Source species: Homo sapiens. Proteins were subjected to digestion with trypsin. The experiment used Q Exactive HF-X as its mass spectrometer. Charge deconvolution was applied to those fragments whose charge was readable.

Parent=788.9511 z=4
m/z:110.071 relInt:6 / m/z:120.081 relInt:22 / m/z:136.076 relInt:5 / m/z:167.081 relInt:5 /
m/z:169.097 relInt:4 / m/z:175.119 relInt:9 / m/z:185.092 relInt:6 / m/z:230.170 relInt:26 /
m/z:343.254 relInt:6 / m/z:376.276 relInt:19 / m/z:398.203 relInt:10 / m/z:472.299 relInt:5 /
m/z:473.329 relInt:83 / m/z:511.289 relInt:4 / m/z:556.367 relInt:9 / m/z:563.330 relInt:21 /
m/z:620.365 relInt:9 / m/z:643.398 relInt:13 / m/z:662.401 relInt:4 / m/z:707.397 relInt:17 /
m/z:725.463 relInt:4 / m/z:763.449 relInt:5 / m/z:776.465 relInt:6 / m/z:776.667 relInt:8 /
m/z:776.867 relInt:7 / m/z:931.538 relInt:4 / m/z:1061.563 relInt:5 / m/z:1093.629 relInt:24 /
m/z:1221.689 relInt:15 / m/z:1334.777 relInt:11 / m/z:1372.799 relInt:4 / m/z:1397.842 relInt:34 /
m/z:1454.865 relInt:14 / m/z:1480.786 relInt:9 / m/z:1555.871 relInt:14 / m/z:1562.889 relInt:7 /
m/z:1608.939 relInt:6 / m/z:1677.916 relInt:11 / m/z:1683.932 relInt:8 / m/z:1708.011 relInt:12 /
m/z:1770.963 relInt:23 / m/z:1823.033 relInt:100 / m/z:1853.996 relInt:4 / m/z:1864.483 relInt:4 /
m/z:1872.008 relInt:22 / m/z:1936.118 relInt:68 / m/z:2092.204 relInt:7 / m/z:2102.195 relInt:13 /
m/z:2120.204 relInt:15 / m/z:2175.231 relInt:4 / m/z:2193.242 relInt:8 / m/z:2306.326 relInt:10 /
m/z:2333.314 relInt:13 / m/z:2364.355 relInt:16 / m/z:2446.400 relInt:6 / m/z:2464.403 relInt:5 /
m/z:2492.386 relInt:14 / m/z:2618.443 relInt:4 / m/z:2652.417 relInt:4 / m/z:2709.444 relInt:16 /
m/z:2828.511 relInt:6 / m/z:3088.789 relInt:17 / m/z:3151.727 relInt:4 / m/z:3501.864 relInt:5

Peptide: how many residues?
It contains 24 residues.

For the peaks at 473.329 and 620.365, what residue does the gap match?
The interval measures 147.036 and matches methionine (M) with oxidation, residue mass 147.035.

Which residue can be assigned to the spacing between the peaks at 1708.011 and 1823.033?
Difference 115.022, in line with aspartate (D) (residue mass 115.027).

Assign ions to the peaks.
167.081 internal PS-H2O
185.092 internal PS
230.170 tag ion
343.254 b1
376.276 y1
398.203 internal PSVN
472.299 b2
473.329 y2
511.289 internal PSVNL
556.367 y3-CH4SO
620.365 y3
643.398 y4-CH4SO
707.397 y4
776.465 b11^2
1397.842 b9
1454.865 b10
1608.939 b12
1708.011 b13
1823.033 b14
1936.118 b15
2092.204 a17
2102.195 b17-H2O
2120.204 b17
2333.314 b19
2446.400 b20

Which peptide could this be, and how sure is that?
[+229.1629]-LEGPDVSLK[+229.1629]GPGVDLPSVNLSM[+15.9949]PK[+229.1629]
Certainty: very strong, 99%

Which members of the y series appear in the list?
y1, y2, y3 and y4.